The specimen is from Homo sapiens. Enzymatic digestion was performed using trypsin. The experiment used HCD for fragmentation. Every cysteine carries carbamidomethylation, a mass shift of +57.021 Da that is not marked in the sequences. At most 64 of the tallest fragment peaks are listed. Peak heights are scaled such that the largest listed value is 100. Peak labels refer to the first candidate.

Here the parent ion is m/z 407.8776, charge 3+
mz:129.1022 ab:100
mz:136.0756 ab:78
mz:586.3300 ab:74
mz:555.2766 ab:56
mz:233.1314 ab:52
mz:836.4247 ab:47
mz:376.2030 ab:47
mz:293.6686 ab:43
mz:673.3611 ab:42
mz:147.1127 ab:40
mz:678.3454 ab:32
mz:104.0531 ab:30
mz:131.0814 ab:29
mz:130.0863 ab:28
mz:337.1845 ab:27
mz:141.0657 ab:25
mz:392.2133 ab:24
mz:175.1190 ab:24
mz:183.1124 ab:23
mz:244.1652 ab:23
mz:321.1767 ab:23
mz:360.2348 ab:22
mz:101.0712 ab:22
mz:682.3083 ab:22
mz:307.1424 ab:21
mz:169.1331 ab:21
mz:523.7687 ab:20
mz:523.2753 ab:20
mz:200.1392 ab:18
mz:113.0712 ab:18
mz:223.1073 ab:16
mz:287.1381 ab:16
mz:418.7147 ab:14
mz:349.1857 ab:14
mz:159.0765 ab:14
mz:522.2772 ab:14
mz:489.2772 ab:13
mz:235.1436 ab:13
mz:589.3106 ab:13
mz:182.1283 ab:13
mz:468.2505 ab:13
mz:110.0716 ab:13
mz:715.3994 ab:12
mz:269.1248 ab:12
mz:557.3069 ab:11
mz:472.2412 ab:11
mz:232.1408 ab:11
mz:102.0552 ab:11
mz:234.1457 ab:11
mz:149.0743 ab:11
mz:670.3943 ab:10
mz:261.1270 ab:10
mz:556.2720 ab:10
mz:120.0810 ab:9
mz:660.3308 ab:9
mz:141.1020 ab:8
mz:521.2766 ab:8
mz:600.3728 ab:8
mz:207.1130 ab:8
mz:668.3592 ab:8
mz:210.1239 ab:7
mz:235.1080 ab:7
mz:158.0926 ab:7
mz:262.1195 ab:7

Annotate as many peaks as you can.
101.0712 [imm(Q)]; 102.0552 [imm(E)]; 131.0814 [a2]; 136.0756 [imm(Y)]; 141.0657 [b2-H2O]; 158.0926 [y1-NH3]; 159.0765 [b2]; 175.1190 [y1]; 232.1408 [y2]; 269.1248 [b3-H2O]; 287.1381 [b3]; 293.6686 [y5 2+]; 337.1845 [y6 2+]; 360.2348 [y3]; 418.7147 [y7 2+]; 468.2505 [y8 2+]; 489.2772 [y4]; 523.2753 [y9-H2O 2+]; 523.7687 [y9-NH3 2+]; 586.3300 [y5]; 673.3611 [y6]; 836.4247 [y7]

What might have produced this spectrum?
GTQVYSPEKGR, probability 0.99